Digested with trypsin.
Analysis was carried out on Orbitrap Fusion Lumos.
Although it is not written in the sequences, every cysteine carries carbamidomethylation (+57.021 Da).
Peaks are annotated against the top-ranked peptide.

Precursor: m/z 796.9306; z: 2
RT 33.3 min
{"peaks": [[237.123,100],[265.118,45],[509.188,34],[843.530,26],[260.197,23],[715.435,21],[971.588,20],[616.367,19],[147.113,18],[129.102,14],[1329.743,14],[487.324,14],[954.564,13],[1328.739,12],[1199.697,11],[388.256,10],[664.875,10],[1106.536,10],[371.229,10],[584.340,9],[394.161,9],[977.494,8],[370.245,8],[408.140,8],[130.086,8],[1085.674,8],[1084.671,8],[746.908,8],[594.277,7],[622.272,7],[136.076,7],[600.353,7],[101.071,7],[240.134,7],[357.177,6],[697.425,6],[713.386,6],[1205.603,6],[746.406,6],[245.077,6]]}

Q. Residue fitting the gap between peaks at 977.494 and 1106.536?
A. The gap comes to 129.042. The residue that fits is glutamate (E), residue mass 129.043.

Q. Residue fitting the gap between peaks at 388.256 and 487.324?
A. Subtraction gives 99.068, which matches the residue mass of valine (V) (99.068).

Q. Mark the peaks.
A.
* 147.113 = y1
* 260.197 = y2
* 388.256 = y3
* 487.324 = y4
* 616.367 = y5
* 715.435 = y6
* 843.530 = y7
* 971.588 = y8
* 1084.671 = y9
* 1199.697 = y10
* 600.353 = y10++
* 1328.739 = y11
* 664.875 = y11++
* 746.406 = y12++
* 265.118 = b2
* 394.161 = b3
* 509.188 = b4
* 622.272 = b5
* 977.494 = b8
* 1106.536 = b9
* 1205.603 = b10
* 129.102 = y1-H2O
* 130.086 = y1-NH3
* 370.245 = y3-H2O
* 371.229 = y3-NH3
* 697.425 = y6-H2O
* 954.564 = y8-NH3
* 237.123 = a2
* 594.277 = a5
* 245.077 = ED internal
* 357.177 = DIQ internal
* 408.140 = YED internal
* 101.071 = immonium Q
* 136.076 = immonium Y
* 746.908 = y12++ isotope
* 1085.674 = y9 isotope
* 1329.743 = y11 isotope

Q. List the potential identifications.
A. TYEDIQKVEVQLK, high

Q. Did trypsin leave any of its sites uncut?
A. After K7; 1 in total.

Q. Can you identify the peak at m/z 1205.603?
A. The ion b10 gives the peak at m/z 1205.603; it corresponds to the first 10 residues (TYEDIQKVEV), charge 1+.

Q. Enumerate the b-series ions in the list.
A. b2, b3, b4, b5, b8, b9 and b10.